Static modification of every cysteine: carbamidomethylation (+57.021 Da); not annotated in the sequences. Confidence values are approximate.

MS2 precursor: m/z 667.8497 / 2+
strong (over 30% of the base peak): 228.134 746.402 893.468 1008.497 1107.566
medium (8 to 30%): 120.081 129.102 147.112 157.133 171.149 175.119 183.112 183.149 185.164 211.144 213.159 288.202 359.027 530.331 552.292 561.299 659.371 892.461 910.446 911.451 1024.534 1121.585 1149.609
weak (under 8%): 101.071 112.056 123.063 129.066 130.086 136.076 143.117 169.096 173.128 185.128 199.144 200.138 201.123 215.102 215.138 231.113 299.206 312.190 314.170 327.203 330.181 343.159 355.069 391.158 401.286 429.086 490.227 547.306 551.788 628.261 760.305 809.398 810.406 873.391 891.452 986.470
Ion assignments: 175.119 is y1, 288.202 is y2, 401.286 is y3, 530.331 is y4, 659.371 is y5, 746.402 is y6, 893.468 is y7, 1008.497 is y8, 1107.566 is y9, 129.066 is b2, 228.134 is b3, 327.203 is b4, 101.071 is a2, 200.138 is a3, 299.206 is a4, 171.149 is internal VV-CO, 199.144 is internal VV, 215.102 is internal VD, 314.170 is internal VVD, 120.081 is imm F
Sequence: GAVVDFSEELIR [0.99]
PTMs: none; Calculated monoisotopic mass: 1333.6878 Da; Precursor error: -2.2 ppm; Intensity explained: 53%; Cleavages seen: 10 of 11; Measured neutral mass: 1333.685 Da; Order not fixed by the main ion series: G1-A2

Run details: The sample was prepared from Marchantia polymorpha. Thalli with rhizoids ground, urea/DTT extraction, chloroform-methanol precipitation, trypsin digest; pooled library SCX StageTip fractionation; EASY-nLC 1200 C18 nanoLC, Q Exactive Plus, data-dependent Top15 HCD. Sample details: run type: fraction series; material: thallus with rhizoids; pooled conditions: Tak-1, Tak-2, Mpfer-1, Mpmri-1; extract: strong cation exchange fractionation; fraction: SCX fraction 7. The protein sample was treated with trypsin for digestion. Setup: Q Exactive Plus, HCD.